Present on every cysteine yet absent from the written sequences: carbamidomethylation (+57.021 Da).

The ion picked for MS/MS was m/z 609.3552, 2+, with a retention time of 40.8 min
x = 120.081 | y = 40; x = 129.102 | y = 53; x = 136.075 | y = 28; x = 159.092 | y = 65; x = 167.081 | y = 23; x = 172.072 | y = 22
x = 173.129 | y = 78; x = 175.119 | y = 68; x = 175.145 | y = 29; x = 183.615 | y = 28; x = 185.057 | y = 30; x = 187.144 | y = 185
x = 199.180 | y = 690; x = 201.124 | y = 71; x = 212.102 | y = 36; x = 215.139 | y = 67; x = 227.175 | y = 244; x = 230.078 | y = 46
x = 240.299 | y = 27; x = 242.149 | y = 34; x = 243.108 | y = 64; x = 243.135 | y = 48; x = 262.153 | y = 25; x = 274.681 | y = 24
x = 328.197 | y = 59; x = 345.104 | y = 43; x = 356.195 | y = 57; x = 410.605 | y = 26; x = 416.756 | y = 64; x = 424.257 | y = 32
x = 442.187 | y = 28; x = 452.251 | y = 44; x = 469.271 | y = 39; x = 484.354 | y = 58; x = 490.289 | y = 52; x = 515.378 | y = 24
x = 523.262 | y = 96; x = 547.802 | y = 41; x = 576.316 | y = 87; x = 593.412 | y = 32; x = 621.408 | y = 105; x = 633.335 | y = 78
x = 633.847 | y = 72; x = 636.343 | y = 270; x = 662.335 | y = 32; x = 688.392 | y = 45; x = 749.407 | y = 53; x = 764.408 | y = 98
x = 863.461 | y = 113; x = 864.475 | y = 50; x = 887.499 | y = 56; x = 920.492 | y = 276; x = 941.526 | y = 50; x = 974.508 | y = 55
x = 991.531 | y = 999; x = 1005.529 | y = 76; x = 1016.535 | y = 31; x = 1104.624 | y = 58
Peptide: IIAGNIINFSR, almost certain
Chemical formula: C55H92N16O15 | Monoisotopic mass: 1216.6928 Da | Matched intensity: 60% | Bonds covered: 9 of 10 | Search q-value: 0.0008 | Protein's organism: Escherichia coli
Assignments:
immonium F 120.081
int GN 172.072
y1 175.119
a2 199.180
b2 227.175
int IAG 242.149
int AGN 243.108
y2 262.153
int IAGN 356.195
b5-NH3 452.251
b5 469.271
y4 523.262
y5 636.343
y7 863.461
y8 920.492
y9-NH3 974.508
y9 991.531
y10 1104.624

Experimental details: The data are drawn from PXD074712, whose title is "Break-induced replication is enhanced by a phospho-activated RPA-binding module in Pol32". The study covers Escherichia coli and Saccharomyces cerevisiae. Recorded for this sample: material: recombinant Trx-Pol32 RBM (aa 248-264) fusion protein expressed in E. coli; treatment: in vitro kinase reaction with TAP-tagged Rim11. Digestion was done with trypsin. Spectra were acquired by HCD fragmentation; the instrument was Orbitrap Exploris 480.